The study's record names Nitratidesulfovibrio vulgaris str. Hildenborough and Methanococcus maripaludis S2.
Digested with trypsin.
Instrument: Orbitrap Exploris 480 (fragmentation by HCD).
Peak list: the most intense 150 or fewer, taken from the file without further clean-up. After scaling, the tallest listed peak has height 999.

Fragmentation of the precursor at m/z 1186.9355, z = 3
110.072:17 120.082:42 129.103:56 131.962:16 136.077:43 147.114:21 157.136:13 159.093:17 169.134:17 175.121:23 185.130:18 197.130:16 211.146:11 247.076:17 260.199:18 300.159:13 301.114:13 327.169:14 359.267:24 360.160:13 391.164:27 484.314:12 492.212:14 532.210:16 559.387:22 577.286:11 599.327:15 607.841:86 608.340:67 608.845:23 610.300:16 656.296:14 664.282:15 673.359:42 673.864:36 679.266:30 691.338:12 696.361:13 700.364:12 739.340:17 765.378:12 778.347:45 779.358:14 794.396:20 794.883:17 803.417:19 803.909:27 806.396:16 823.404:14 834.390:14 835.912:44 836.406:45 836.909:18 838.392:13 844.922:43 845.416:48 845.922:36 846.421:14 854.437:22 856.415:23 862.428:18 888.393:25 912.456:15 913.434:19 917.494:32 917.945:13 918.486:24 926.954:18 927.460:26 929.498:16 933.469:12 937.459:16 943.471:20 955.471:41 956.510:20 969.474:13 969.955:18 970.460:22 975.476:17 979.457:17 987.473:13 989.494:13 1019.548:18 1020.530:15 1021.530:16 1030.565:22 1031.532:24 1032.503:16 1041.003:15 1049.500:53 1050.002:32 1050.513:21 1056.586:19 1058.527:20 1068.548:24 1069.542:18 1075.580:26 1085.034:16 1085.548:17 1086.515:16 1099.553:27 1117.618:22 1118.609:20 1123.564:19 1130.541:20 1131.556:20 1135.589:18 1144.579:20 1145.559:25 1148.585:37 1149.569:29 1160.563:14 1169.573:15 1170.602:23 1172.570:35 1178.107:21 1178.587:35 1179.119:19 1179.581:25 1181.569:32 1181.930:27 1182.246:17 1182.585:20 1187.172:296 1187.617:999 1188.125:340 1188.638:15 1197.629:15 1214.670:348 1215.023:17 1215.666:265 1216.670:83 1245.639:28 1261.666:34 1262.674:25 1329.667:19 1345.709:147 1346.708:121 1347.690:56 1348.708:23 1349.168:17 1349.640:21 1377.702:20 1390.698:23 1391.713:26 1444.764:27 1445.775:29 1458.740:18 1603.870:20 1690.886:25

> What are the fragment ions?
120.08 is imm F | 129.10 is y1-18 | 136.08 is imm Y | 147.11 is y1 | 247.08 is b2 | 260.20 is y2 | 359.27 is y3 | 360.16 is b3 | 484.31 is internal KLEL | 532.21 is b5 | 559.39 is y5 | 599.33 is y11-17^2+ | 607.84 is y11^2+ | 608.34 is y11^2+ isotope | 608.85 is y11^2+ 2nd isotope | 656.30 is internal PSLNED | 673.36 is y12^2+ | 673.86 is y12^2+ isotope | 679.27 is b6 | 778.35 is b7 | 794.40 is b14-18^2+ | 794.88 is b14-17^2+ | 844.92 is b15-18^2+ | 845.42 is b15-17^2+ | 845.92 is b15-17^2+ isotope | 846.42 is b15-17^2+ 2nd isotope | 917.49 is y8 | 926.95 is b16-17^2+ | 927.46 is b16-17^2+ isotope | 969.96 is b17-18^2+ | 970.46 is b17-18^2+ isotope | 1030.57 is y9 | 1049.50 is b19-17^2+ | 1050.00 is b19-17^2+ isotope | 1085.03 is y20^2+ | 1117.62 is y10 | 1130.54 is b10-18 | 1131.56 is b10-17 | 1148.59 is b10 | 1149.57 is y21^2+ | 1197.63 is y11-17 | 1214.67 is y11 | 1215.67 is y11 isotope | 1216.67 is y11 2nd isotope | 1261.67 is b11 | 1262.67 is b11 isotope | 1345.71 is y12 | 1346.71 is y12 isotope | 1390.70 is b12 | 1391.71 is b12 isotope | 1444.76 is y13 | 1445.78 is y13 isotope

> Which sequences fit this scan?
MDIGDFVKLELENTTYSGTVMPSLNEDTVVIK, probability 0.99